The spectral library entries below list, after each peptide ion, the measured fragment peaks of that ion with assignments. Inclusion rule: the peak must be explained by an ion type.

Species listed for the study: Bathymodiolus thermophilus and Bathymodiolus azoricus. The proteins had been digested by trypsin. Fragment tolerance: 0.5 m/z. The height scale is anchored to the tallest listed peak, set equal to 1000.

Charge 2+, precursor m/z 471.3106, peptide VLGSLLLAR
175.20 ... 40 = y1
185.13 ... 85 = a2
213.08 ... 173 = b2
246.20 ... 88 = y2
359.43 ... 163 = y3
421.98 ... 35 = y8²⁺
452.29 ... 83 = b5-H2O
455.32 ... 37 = y4-NH3
462.37 ... 307 = p-H2O²⁺
565.40 ... 41 = b6-H2O
583.22 ... 115 = b6
584.38 ... 19 = b6+i
585.52 ... 145 = y5
672.45 ... 32 = y6
696.40 ... 73 = b7
711.58 ... 27 = y7-H2O
729.51 ... 1000 = y7
730.47 ... 63 = y7+i
842.65 ... 29 = y8
Match confidence: confident

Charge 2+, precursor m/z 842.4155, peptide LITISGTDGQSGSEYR
310.33 ... 62 = b3-H2O
338.29 ... 153 = y2
423.37 ... 72 = b4-H2O
467.29 ... 88 = y3
510.28 ... 86 = b5-H2O
554.38 ... 73 = y4
568.32 ... 58 = b6-NH3
611.43 ... 321 = y5
613.31 ... 79 = y12-H2O²⁺
622.27 ... 107 = y12²⁺
668.34 ... 107 = b7-H2O
678.91 ... 156 = y13²⁺
698.35 ... 463 = y6
729.37 ... 432 = y14²⁺
801.43 ... 189 = b8
826.43 ... 115 = y7
833.39 ... 624 = p-H2O²⁺
883.42 ... 568 = y8
998.40 ... 439 = y9
1055.50 ... 106 = b11-H2O
1073.46 ... 78 = b11
1099.59 ... 282 = y10
1138.54 ... 132 = y11-H2O
1156.51 ... 651 = y11
1225.52 ... 244 = y12-H2O
1243.52 ... 1000 = y12
1244.54 ... 62 = y12+i
1491.73 ... 60 = b15-H2O
Match confidence: confident

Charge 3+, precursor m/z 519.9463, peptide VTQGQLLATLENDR
201.24 ... 102 = b2
374.29 ... 99 = y6²⁺
404.33 ... 108 = y3
406.29 ... 121 = b8²⁺
409.83 ... 79 = y7²⁺
456.79 ... 122 = b9²⁺
504.36 ... 1000 = b10-H2O²⁺
513.36 ... 73 = b10²⁺
533.36 ... 900 = y4
577.75 ... 158 = b11²⁺ or y10-H2O²⁺
615.66 ... 149 = y11²⁺
627.30 ... 141 = b6
646.43 ... 174 = y5
670.49 ... 705 = y12-H2O²⁺
683.52 ... 67 = b13-H2O²⁺
740.38 ... 126 = b7
747.42 ... 140 = y6
811.43 ... 105 = b8
818.33 ... 118 = y7
Match confidence: confident

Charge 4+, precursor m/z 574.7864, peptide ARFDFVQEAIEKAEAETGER
361.23 ... 350 = y3
368.85 ... 192 = b6²⁺
432.83 ... 270 = b7²⁺
462.33 ... 244 = y4
497.35 ... 536 = b8²⁺
532.81 ... 777 = b9²⁺
560.57 ... 197 = y10²⁺
589.45 ... 182 = b10²⁺
591.28 ... 134 = y5
612.55 ... 373 = b16³⁺
617.08 ... 496 = y11²⁺
637.26 ... 221 = b5
646.13 ... 809 = b17³⁺
652.37 ... 150 = y12²⁺
662.30 ... 139 = y6
708.11 ... 1000 = b19³⁺ or y13-H2O²⁺
716.98 ... 284 = y13²⁺
736.41 ... 447 = b6
737.60 ... 179 = b6+i
753.42 ... 204 = b13²⁺
781.13 ... 186 = y14²⁺
817.98 ... 566 = b14²⁺
853.59 ... 160 = b15²⁺
864.45 ... 99 = b7
918.13 ... 203 = b16²⁺
Match confidence: confident

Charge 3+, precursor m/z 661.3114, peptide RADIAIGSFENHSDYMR
343.25 ... 250 = b3
404.86 ... 178 = y6²⁺
462.08 ... 335 = y7²⁺
469.33 ... 866 = y3
470.35 ... 140 = y3+i
527.29 ... 281 = b5
528.35 ... 113 = b5+i
584.28 ... 207 = y4
585.31 ... 103 = y4+i
600.08 ... 274 = y9²⁺
640.51 ... 336 = b6
641.61 ... 143 = b6+i
643.40 ... 662 = y10²⁺
671.39 ... 375 = y5
672.29 ... 170 = y5+i
697.50 ... 207 = b7
700.07 ... 141 = b13²⁺
757.64 ... 1000 = b14²⁺
766.46 ... 228 = b8-H2O
784.54 ... 180 = b8
808.34 ... 292 = y6
820.70 ... 338 = y14²⁺
839.20 ... 265 = b15²⁺
922.48 ... 265 = y7
923.38 ... 94 = y7+i
931.42 ... 234 = b9
1051.45 ... 127 = y8
1060.57 ... 247 = b10
1061.53 ... 157 = b10+i
1174.54 ... 232 = b11
1175.72 ... 159 = b11+i
Match confidence: confident